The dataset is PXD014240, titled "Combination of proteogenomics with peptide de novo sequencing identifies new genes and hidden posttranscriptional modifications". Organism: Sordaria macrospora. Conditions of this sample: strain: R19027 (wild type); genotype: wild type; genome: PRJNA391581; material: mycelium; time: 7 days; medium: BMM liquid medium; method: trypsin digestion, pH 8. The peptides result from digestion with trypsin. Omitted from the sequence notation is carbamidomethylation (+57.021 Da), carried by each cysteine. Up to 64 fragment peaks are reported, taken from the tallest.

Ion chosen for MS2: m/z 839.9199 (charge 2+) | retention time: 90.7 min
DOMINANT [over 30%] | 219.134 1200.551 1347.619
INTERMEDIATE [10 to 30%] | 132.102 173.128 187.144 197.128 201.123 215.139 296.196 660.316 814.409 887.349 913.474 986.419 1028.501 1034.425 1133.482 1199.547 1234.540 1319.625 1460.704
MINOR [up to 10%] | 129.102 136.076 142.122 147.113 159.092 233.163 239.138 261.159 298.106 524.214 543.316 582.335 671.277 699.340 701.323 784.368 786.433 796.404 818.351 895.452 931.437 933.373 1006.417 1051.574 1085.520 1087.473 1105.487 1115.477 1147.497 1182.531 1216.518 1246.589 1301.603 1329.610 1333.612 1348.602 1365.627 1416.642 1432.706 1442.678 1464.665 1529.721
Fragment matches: {"1347.619": "b12", "1200.551": "b11", "219.134": "y2", "201.123": "y2-H2O", "1460.704": "b13", "1319.625": "a12", "132.102": "y1", "215.139": "b2", "913.474": "b8", "814.409": "b7", "187.144": "a2", "197.128": "b2-H2O", "1028.501": "b9", "296.196": "b3-H2O", "1329.610": "b12-H2O", "1432.706": "a13", "1182.531": "b11-H2O", "233.163": "FI-CO internal", "1085.520": "b10", "1529.721": "b14-H2O", "1365.627": "y12", "261.159": "FI internal", "796.404": "b7-H2O"}
Match: ITVTDFHVDGDFISL (very high)
Monoisotopic mass: 1677.8250 Da | Precursor error: +0.1 ppm | Explained intensity: 65% | Bond coverage: 10 of 14 | Source protein: Copper acquisition factor BIM1-like domain-containing protein (SMACR_08026, A0A8S8ZWC9) | Protein positions: 58-72 | Taxon: Sordaria macrospora | Precursor neutral mass: 1677.825 Da | Cleavage: one end was not made by the enzyme